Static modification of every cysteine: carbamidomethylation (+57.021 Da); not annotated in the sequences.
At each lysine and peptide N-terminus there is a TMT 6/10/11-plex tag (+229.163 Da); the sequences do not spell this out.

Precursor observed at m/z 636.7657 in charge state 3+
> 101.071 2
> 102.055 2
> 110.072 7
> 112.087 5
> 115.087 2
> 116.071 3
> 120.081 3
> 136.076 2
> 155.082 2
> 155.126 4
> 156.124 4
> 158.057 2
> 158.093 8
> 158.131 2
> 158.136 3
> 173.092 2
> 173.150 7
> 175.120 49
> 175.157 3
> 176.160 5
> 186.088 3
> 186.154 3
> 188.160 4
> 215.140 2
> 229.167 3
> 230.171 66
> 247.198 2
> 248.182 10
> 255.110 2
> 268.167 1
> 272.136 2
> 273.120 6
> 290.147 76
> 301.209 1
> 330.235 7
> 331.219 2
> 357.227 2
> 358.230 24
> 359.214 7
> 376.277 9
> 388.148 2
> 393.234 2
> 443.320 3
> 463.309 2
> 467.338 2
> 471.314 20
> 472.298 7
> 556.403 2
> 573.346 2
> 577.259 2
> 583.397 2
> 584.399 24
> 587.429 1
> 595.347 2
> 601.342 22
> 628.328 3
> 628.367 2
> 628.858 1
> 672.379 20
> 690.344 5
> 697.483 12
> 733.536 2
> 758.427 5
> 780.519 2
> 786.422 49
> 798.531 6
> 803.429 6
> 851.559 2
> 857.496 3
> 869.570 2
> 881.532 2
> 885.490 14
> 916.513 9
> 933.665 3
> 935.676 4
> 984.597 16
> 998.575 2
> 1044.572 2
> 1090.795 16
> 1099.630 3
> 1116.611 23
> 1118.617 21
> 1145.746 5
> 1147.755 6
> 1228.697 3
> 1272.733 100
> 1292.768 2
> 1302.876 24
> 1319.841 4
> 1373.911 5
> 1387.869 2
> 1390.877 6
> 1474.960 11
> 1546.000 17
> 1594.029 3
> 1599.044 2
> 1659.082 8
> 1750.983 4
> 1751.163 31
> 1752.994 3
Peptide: GAIILAKLSIVPVR - 90%
Modified residues: only the fixed ones
Formula: C84[13C]8H164N20[15N]2O20
Error: +2.7 ppm
Bonds covered: 6 of 13
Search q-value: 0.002
Species: Homo sapiens
Precursor neutral mass: 1907.275 Da
Residues the ladder does not order: G1-A2, A6-S9, I10-V13
Fragment annotation:
cleaved tag 230.171
y1 175.120
b4 584.399
b2 358.230
b3 471.314
b5 697.483
y1-17 158.093
a2 330.235
Imm-R-17 112.087
a3 443.320
a4 556.403
y5 583.397

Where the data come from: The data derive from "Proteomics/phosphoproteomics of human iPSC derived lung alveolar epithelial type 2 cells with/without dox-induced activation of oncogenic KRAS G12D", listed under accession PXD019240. Biological source: Homo sapiens. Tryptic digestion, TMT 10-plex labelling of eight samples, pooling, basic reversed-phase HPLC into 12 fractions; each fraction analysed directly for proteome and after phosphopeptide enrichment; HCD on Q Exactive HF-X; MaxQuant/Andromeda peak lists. The sample: strain: iPSC line with NKX2-1 GFP and SFTPC tdTomato reporters; material: iPSC-derived alveolar epithelial type 2 cells; genotype: doxycycline-inducible KRAS G12D in AAVS1; extract: whole proteome; tmt mix: doxycycline vs vehicle. Proteins were digested with trypsin. Acquisition instrument: Q Exactive HF-X. Fragment m/z values are singly charged equivalents where a charge could be assigned, and as recorded otherwise.